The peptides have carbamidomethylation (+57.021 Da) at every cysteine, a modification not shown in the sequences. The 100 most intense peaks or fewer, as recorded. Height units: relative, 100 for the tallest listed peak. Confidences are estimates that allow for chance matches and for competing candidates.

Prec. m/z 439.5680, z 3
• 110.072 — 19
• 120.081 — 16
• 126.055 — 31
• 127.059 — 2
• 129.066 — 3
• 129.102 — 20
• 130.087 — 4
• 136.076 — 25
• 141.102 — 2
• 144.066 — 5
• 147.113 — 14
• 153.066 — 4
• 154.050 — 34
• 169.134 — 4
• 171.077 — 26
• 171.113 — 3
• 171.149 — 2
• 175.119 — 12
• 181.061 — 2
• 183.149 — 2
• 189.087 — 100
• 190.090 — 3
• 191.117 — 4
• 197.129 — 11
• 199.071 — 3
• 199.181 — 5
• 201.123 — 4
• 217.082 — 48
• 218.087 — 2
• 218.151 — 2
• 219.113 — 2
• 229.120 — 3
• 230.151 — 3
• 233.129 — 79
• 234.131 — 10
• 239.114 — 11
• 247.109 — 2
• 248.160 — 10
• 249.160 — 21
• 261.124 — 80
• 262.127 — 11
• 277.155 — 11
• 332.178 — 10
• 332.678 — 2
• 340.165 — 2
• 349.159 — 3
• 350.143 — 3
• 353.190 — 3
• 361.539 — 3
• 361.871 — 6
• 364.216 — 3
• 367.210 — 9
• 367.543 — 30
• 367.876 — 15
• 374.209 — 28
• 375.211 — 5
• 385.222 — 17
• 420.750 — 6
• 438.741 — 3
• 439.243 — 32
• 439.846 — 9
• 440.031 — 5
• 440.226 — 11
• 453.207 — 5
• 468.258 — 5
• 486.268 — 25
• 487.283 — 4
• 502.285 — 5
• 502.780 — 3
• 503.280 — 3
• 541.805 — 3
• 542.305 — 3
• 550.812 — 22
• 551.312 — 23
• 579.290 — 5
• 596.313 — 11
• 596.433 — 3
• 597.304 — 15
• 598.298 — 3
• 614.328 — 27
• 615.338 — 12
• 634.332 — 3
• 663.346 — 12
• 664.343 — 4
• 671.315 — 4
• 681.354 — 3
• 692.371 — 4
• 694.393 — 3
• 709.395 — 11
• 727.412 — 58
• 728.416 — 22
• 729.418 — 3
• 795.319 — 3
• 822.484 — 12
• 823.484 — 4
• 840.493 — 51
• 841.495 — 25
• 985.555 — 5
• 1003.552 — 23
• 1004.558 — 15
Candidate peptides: {"SEPYIIQTHTK": "confident, 99%"}
PTMs: none; Molecular formula: C59H93N15O19; Calculated mass: 1315.6772 Da; Matched intensity: 73%; Protein match: Leucine-rich repeat-containing protein 4 (LRRC4, Q9HBW1); Position in protein: 635-645; Taxon: Homo sapiens; Measured neutral mass: 1315.682 Da
Fragment annotation:
| m/z | ion |
|---|---|
| 110.072 | imm(H) |
| 129.102 | y1-H2O |
| 130.087 | y1-NH3 |
| 136.076 | imm(Y) |
| 147.113 | y1 |
| 189.087 | a2 |
| 190.090 | a2 iso1 |
| 199.071 | b2-H2O |
| 217.082 | b2 |
| 218.087 | b2 iso1 |
| 230.151 | y2-H2O |
| 233.129 | internal PY-CO |
| 234.131 | internal PY-CO iso1 |
| 239.114 | internal TH |
| 248.160 | y2 |
| 249.160 | internal YI-CO |
| 261.124 | internal PY |
| 262.127 | internal PY iso1 |
| 277.155 | internal YI |
| 367.210 | y3-H2O |
| 367.543 | y9+++ |
| 367.876 | y9+++ iso1 |
| 374.209 | internal PYI |
| 375.211 | internal PYI iso1 |
| 385.222 | y3 |
| 420.750 | y7++ |
| 468.258 | y4-H2O |
| 486.268 | y4 |
| 502.285 | y8++ |
| 541.805 | y9-H2O++ |
| 542.305 | y9-NH3++ |
| 550.812 | y9++ |
| 551.312 | y9++ iso1 |
| 596.313 | y5-H2O |
| 597.304 | y5-NH3 |
| 614.328 | y5 |
| 709.395 | y6-H2O |
| 727.412 | y6 |
| 728.416 | y6 iso1 |
| 729.418 | y6 iso2 |
| 822.484 | y7-H2O |
| 823.484 | y7-H2O iso1 |
| 840.493 | y7 |
| 841.495 | y7 iso1 |
| 985.555 | y8-H2O |
| 1003.552 | y8 |
| 1004.558 | y8 iso1 |

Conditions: Taxonomy: Homo sapiens. Method used for fragmentation: HCD.